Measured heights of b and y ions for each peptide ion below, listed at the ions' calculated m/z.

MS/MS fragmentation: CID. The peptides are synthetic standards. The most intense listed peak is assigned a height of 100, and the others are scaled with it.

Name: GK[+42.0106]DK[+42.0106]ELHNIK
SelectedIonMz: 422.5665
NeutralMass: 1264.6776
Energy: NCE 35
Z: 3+
mz_array: [147.1128, 228.1343, 256.1530, 312.6950, 321.6583, 343.1612, 374.2398, 377.2163, 378.2003, 446.7298, 462.2691, 503.7513, 511.2987, 513.2667, 519.7825, 560.2933, 604.8353, 624.3828, 642.3093, 753.4254, 892.4523]
intensity_array: [2, 11, 2, 5, 1, 3, 2, 1, 1, 1, 12, 3, 8, 2, 100, 3, 2, 3, 3, 2, 1]
assignment: ["y1", "b2", "y4^2", "y5^2", "b5^2", "b3", "y3", "y6^2", "b6^2", "b7^2", "y7^2", "b8^2", "y4", "b4", "y8^2", "b9^2", "y9^2", "y5", "b5", "y6", "b7"]

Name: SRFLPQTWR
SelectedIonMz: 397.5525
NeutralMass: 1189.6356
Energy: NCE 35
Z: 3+
mz_array: [252.6501, 301.1765, 344.1823, 361.1983, 365.2057, 391.2088, 415.7296, 462.2459, 504.2929, 590.3045]
intensity_array: [5, 25, 70, 15, 90, 5, 15, 55, 100, 10]
assignment: ["b4^2", "b5^2", "y5^2", "y2", "b6^2", "b3", "b7^2", "y3", "b4", "y4"]

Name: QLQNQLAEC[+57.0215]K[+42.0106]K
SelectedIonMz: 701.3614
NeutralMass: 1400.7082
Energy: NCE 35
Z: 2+
mz_array: [242.1499, 317.2183, 339.1680, 370.2085, 395.7100, 477.2490, 484.2514, 516.7607, 580.7900, 606.2916, 612.3100, 628.3086, 637.3321, 677.3287, 725.3940, 790.4128, 796.4312, 918.4713, 925.4738, 1032.5143, 1085.5044, 1160.5729, 1255.6100, 1273.6569]
intensity_array: [4, 9, 2, 7, 3, 55, 8, 4, 20, 79, 9, 3, 9, 100, 7, 52, 8, 14, 11, 36, 4, 18, 10, 2]
assignment: ["b2", "y2", "y5^2", "b3", "y6^2", "y3", "b4", "y8^2", "y9^2", "y4", "b5", "b10^2", "y10^2", "y5", "b6", "y6", "b7", "y7", "b8", "y8", "b9", "y9", "b10", "y10"]

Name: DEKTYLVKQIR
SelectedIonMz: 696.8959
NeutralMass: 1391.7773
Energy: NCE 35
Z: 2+
mz_array: [288.2030, 373.1718, 378.7581, 416.2616, 460.2898, 474.2195, 510.8137, 544.3566, 553.2980, 574.8611, 637.2828, 639.3824, 643.4250, 750.3668, 756.5090, 849.4352, 919.5724, 977.5302, 1020.6201, 1105.5887, 1148.7150, 1218.6729]
intensity_array: [4, 4, 2, 17, 4, 12, 9, 42, 1, 33, 8, 100, 45, 9, 44, 11, 60, 5, 48, 2, 3, 5]
assignment: ["y2", "b3", "y6^2", "y3", "y7^2", "b4", "y8^2", "y4", "b9^2", "y9^2", "b5", "y10^2", "y5", "b6", "y6", "b7", "y7", "b8", "y8", "b9", "y9", "b10"]

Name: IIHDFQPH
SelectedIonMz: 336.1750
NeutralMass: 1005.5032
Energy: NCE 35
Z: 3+
mz_array: [156.0768, 227.1754, 240.1343, 253.1295, 264.6319, 313.6685, 322.1454, 364.2343, 377.6978, 381.1881, 390.6748, 447.2169, 479.2613, 528.2565, 626.3297, 643.2834]
intensity_array: [4, 2, 10, 15, 4, 3, 9, 8, 5, 4, 20, 100, 5, 4, 1, 6]
assignment: ["y1", "b2", "b4^2", "y2", "y4^2", "b5^2", "y5^2", "b3", "b6^2", "y3", "y6^2", "y7^2", "b4", "y4", "b5", "y5"]